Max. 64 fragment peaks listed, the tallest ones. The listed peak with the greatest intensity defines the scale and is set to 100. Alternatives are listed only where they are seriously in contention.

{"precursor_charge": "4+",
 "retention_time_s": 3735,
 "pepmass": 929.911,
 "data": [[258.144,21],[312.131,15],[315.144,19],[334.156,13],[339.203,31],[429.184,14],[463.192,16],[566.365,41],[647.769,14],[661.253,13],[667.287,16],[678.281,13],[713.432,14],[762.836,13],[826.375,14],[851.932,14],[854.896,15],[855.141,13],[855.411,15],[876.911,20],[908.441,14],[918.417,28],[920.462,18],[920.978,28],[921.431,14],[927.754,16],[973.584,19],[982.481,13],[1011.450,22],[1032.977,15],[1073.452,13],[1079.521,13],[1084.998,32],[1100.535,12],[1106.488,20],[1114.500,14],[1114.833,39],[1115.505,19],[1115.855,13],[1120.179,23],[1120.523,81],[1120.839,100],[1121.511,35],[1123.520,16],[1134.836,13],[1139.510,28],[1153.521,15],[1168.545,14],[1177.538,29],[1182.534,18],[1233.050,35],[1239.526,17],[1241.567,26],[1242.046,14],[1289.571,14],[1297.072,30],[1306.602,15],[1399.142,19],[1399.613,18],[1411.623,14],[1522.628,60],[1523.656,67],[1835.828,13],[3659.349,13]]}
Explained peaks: nothing assigned
Matches: no reliable match
Measured neutral mass: 3715.615 Da

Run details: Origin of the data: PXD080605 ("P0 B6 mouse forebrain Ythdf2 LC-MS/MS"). The sample originates from Mus musculus. The study identifies proteins that interact with the m6A reader Ythdf2 in newborn (P0) mouse forebrain, and asks how m6A loss changes these interactions. Forebrain lysates from Mettl14 Nestin-Cre conditional knockout and wild-type mice were immunoprecipitated with an anti-Ythdf2 antibody or with control IgG, and the bound proteins were analysed by LC-MS/MS. Digestion enzyme: trypsin. MS/MS on Q Exactive Plus, fragmentation by HCD.